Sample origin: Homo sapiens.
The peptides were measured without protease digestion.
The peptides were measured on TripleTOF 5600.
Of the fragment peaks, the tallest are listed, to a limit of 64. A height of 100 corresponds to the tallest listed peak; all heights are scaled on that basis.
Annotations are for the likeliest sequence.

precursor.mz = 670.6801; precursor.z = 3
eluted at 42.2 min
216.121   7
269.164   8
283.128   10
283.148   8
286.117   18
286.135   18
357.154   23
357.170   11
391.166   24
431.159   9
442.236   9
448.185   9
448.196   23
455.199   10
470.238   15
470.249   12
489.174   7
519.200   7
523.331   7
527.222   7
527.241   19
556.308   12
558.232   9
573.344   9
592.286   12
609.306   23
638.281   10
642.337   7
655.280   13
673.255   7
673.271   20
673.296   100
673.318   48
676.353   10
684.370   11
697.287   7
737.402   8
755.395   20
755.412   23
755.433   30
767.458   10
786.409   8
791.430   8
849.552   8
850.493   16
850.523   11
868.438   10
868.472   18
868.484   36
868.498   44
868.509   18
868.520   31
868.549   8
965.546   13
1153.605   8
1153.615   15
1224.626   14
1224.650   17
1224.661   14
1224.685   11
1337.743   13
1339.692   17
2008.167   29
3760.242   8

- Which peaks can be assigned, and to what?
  {"286.117": "int PMG", "357.154": "int PMGA", "391.166": "y3", "431.159": "y4-NH3", "448.185": "y4", "470.249": "int PMGAL", "527.222": "int PQGPM[Oxidation]", "556.308": "b5", "609.306": "y6-CH4SO", "673.296": "y6", "684.370": "b6", "737.402": "b7-H2O", "755.412": "b7", "850.493": "b8-H2O", "868.498": "b8", "965.546": "b9", "1153.615": "b11", "1224.650": "b12", "1337.743": "b13"}

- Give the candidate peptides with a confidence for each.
  1. TPLLMQALPMGALPQGPM[Oxidation]Q (prob. 99%)